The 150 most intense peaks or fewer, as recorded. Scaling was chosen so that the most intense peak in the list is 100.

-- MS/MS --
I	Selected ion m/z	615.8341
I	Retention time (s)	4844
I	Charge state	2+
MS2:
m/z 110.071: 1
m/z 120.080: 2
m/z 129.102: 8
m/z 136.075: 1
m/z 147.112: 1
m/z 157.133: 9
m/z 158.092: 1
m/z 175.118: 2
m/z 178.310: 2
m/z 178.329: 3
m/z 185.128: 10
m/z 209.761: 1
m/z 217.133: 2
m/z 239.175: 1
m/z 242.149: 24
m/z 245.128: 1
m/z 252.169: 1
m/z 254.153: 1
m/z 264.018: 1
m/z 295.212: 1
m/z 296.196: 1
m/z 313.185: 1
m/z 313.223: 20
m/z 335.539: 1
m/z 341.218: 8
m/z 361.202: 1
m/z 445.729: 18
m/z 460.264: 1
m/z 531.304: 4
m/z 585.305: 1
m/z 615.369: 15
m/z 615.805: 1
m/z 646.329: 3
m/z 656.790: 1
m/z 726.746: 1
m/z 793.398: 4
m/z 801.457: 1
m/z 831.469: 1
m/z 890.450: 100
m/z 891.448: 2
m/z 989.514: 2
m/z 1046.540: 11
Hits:
1) ALGVPFDAVWR (confidence 99%)
Modified residues: none; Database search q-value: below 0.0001; Measured neutral mass: 1229.654 Da; Termini: one end was not made by the enzyme
Peak identities:
120.080  Imm-F
157.133  a2
158.092  y1-NH3
175.118  y1
185.128  b2
217.133  int. PF-CO
242.149  b3
245.128  int. PF
313.223  a4
341.218  b4
361.202  y2
445.729  y7++
460.264  y3
531.304  y4
646.329  y5
793.398  y6
890.450  y7
891.448  y7 13C
989.514  y8
1046.540  y9

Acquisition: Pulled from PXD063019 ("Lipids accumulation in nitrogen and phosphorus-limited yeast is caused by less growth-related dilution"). The study covers Yarrowia lipolytica and Rhodotorula toruloides. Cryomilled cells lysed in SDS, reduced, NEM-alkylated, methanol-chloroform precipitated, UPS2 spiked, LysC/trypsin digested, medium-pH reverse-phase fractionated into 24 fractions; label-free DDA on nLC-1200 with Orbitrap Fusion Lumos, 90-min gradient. The protein sample was treated with trypsin for digestion. Fragmented by HCD.